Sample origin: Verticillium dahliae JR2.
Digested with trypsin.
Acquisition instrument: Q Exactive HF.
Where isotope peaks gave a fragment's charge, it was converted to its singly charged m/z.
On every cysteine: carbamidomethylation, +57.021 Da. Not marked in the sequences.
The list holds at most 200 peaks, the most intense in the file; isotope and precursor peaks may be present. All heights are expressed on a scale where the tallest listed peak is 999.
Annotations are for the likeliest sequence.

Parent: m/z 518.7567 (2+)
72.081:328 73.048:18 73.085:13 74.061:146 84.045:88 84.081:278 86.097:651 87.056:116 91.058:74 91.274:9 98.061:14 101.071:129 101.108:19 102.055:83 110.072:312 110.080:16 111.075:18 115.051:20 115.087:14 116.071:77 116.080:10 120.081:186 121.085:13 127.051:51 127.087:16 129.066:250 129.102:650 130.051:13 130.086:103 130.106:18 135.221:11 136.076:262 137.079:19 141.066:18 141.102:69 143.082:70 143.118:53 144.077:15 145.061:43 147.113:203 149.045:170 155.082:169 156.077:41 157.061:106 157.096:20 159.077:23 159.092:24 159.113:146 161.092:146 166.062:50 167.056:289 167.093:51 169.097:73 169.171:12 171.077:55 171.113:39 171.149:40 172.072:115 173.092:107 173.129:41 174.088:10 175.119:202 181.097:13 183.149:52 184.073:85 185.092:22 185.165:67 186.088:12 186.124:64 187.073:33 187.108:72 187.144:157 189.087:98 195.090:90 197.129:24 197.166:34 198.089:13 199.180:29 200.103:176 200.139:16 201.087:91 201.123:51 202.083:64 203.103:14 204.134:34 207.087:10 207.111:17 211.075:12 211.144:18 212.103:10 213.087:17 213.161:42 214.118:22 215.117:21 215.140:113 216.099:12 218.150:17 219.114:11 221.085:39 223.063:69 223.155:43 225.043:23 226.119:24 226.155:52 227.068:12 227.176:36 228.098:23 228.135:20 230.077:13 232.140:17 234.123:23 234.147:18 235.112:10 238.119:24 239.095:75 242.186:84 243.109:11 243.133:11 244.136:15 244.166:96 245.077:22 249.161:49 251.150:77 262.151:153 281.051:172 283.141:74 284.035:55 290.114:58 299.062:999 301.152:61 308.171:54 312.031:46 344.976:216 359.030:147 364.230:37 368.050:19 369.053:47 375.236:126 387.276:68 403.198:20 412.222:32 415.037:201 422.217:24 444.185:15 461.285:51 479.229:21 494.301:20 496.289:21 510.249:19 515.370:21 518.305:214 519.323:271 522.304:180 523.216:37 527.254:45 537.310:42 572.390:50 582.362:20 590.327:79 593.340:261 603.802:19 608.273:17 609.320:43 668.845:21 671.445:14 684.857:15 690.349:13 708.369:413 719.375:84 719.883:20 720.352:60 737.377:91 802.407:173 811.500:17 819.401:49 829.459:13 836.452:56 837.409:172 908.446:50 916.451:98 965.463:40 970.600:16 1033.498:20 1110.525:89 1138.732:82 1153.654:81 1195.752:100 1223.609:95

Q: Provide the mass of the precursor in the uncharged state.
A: Neutral mass = 2 × (m/z − 1.00728) = 1035.499 Da.

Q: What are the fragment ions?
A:
* 86.097 = imm(L/I)
* 708.369 = y6
* 593.340 = y5
* 129.066 = b2
* 175.119 = y1
* 120.081 = imm(F)
* 522.304 = y4
* 200.103 = b3
* 837.409 = y7
* 262.151 = y2
* 101.071 = a2
* 375.236 = y3
* 84.045 = imm(E-H2O)
* 102.055 = imm(E)
* 908.446 = y8
* 819.401 = y7-H2O
* 965.463 = y9
* 510.249 = p-NH3++
* 121.085 = imm(F) M+1
* 690.349 = y6-H2O

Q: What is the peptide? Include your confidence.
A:
  AGAEDAFISR	high

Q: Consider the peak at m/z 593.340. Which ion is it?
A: The peak at m/z 593.340 is assigned to y5, which represents the last 5 residues (AFISR), charge 1+.

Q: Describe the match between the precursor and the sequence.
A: A theoretical m/z of 518.7565 puts the error at +0.3 ppm.

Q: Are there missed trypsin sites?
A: No, none.